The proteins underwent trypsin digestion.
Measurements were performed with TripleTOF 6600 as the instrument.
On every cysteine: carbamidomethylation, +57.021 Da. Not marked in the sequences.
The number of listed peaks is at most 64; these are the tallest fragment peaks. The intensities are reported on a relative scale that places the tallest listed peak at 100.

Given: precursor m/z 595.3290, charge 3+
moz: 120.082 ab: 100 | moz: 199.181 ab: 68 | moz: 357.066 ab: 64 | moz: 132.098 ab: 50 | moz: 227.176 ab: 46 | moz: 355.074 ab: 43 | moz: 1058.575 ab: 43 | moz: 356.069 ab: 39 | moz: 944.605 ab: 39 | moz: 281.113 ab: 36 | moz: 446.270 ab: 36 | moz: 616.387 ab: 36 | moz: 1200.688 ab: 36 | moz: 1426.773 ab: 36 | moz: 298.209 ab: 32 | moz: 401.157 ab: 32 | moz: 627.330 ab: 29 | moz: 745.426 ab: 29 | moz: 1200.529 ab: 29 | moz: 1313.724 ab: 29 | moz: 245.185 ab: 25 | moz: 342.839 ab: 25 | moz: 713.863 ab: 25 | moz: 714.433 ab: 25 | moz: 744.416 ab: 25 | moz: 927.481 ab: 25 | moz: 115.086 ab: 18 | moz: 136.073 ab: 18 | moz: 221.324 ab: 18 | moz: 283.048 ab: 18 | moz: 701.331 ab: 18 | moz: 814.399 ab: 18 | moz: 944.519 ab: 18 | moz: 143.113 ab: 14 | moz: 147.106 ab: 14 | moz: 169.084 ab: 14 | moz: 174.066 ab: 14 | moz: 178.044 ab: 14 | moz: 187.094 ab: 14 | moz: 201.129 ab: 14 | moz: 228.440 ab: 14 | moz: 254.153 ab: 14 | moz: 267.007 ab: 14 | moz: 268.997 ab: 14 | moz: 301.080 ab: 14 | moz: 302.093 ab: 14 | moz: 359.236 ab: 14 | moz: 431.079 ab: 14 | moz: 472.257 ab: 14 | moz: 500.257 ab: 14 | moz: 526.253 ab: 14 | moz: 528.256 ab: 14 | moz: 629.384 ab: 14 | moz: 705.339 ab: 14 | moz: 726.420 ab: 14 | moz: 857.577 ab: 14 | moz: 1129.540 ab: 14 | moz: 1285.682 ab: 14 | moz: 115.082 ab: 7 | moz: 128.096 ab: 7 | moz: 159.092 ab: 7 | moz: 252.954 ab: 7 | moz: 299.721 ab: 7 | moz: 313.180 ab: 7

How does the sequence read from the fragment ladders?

The precursor sits at m/z 595.3290 with charge 3+, so the neutral mass is 1782.965 Da.

y series, read from the C-terminus, beginning at water plus a proton (19.018):
y1 132.098: +113.080 = L/I
y2 245.185: +113.087 = L/I
y ion 629.384: +384.199 = a stretch of undetermined residues
y ion 744.416: +115.032 = D
y ion 944.519: +200.103 = a gap consistent with L/I + S, or T + V
y ion 1058.575: +114.056 = N
From the last y ion to the intact peptide (MH+): 725.40 = a stretch of undetermined residues

b ladder, starting at 1.007 for a proton, read from the N-terminus:
b2 227.176: +226.169 = a gap consistent with L/I + L/I
b3 298.209: +71.033 = A
b5 528.256: +230.047 = a gap consistent with D + D
b6 627.330: +99.074 = V
b ion 927.481: +300.151 = a stretch of undetermined residues

Given the precursor mass, the b ion at 627.330 and the y ion at 1058.575 break bonds that are 99.07 apart: V
Given the precursor mass, the b ion at 927.481 and the y ion at 944.519 break bonds that are 87.02 apart: S
Given the precursor mass, the b ion at 927.481 and the y ion at 744.416 break bonds that are 113.08 apart: L/I

Sequence with mass gaps: {226.169}A{230.047}VVNSLD{384.199}LL. Any L could be I.

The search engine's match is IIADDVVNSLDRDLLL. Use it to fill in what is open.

226.169: II, 226.168 by calculation
230.047: DD, 230.054 by calculation
384.199: RDL, 384.212 by calculation
Whole peptide: calculated 1782.973 Da, measured 1782.965.

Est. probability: 99%
Peak identities: 132.098 is y1; 199.181 is a2; 227.176 is b2; 245.185 is y2; 298.209 is b3; 302.093 is ADD internal; 313.180 is VVN internal; 401.157 is ADDV internal; 528.256 is b5; 627.330 is b6; 629.384 is y5; 705.339 is b13-NH3++; 713.863 is b13++; 726.420 is b7; 744.416 is y6; 927.481 is b9; 944.519 is y8; 1058.575 is y9; 1426.773 is b13